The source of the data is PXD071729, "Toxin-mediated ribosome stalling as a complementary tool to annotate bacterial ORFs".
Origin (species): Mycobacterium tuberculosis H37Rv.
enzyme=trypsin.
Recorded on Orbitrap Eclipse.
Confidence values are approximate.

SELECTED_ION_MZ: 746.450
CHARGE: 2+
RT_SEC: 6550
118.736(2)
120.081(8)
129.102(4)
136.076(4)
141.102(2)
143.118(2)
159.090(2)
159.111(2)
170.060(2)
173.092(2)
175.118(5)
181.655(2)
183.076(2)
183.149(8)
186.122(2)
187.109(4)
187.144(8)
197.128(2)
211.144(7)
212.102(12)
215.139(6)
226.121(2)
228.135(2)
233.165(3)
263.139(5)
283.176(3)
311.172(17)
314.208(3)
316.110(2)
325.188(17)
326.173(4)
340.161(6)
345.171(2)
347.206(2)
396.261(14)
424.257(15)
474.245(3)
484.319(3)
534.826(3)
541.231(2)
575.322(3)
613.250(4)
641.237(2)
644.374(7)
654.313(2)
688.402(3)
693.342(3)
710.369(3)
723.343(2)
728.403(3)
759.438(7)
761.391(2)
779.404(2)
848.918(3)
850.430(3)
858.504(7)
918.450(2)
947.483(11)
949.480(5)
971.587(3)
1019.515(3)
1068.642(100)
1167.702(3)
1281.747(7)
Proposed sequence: LPNVPIVALVETAR
Conf.: almost certain
Share of listed intensity explained: 61%
Bond coverage: 10 of 13
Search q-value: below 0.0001
Protein match: Conserved protein (Rv3075c, I6YF40)
Residues: 126-139
Order not fixed by the main ion series: L1-P2, V10-E11, T12-A13
Ions assigned: 173.092 internal TA; 175.118 y1; 183.149 a2; 197.128 internal VP; 211.144 b2; 212.102 internal PN; 311.172 internal PNV; 325.188 b3; 347.206 y3; 396.261 a4; 424.257 b4; 534.826 y10(2+); 575.322 y5; 688.402 y6; 759.438 y7; 858.504 y8; 971.587 y9; 1068.642 y10; 1167.702 y11; 1281.747 y12